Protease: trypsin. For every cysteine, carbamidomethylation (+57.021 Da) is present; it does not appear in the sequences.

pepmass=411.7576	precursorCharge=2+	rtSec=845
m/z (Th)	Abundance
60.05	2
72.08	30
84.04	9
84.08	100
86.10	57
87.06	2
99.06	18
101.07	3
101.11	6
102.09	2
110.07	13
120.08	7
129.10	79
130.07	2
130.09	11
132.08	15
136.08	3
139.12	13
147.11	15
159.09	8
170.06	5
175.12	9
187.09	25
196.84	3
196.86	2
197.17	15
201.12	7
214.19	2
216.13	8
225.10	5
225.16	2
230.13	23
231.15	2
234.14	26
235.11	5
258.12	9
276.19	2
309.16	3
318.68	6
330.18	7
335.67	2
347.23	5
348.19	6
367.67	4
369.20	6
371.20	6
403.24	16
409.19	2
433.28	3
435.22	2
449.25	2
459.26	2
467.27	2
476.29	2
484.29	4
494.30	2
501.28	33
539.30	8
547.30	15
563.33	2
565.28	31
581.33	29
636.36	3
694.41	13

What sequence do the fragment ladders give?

The precursor has m/z 411.7576 and charge 2+, which gives a neutral mass of 821.501 Da.

y series read C-terminus first; origin at water plus a proton (19.018):
y1 147.11: +128.09 = K
y2 234.14: +87.03 = S
y3 347.23: +113.09 = L/I
y4 494.30: +147.07 = F
y5 581.33: +87.03 = S
y6 694.41: +113.08 = L/I
End of the y ladder to MH+: 128.10 = K

The match is the peptide KISFISK. Its calculated mass is 821.501 Da. These steps cannot tell L from I.

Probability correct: 99%
Assigned peaks:
147.11  y1
234.14  y2
347.23  y3
494.30  y4
581.33  y5
694.41  y6
476.29  b4
129.10  y1-H2O
130.09  y1-NH3
216.13  y2-H2O
225.16  b2-NH3
459.26  b4-NH3
101.11  a1
214.19  a2
403.24  parent-NH3^2+
330.18  int. ISF-H2O
348.19  int. ISF
435.22  int. SFIS
60.05  immonium S
84.08  immonium K-NH3
86.10  immonium L/I
120.08  immonium F